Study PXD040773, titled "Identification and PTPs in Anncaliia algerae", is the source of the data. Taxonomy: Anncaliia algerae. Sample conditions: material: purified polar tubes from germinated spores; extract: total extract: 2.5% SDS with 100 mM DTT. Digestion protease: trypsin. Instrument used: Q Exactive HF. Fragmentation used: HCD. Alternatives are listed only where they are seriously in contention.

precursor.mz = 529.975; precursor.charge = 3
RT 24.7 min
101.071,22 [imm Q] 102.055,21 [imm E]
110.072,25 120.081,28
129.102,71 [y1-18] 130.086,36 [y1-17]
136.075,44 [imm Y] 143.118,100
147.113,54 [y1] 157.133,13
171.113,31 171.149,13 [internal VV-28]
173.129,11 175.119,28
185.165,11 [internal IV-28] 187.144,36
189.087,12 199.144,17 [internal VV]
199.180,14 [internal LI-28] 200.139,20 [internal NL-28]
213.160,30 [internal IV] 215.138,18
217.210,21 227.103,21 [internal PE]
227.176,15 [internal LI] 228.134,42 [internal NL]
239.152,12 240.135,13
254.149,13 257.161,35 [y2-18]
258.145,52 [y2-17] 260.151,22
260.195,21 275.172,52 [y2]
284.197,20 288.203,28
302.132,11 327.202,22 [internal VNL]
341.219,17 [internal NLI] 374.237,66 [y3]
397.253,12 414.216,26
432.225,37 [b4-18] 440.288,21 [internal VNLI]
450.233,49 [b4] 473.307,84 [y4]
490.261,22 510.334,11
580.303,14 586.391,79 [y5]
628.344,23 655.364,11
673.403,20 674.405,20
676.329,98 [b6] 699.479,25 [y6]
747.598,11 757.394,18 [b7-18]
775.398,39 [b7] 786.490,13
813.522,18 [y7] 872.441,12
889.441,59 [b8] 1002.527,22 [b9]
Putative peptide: KGYTPEVNLIVVQK
Conf.: 99%
PTMs: none; Calculated mass: 1586.9032 Da; Backbone bonds with an ion: 9 of 13; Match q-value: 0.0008; Precursor neutral mass: 1586.903 Da; Residues whose order the peaks leave open: K1-T4, P5-E6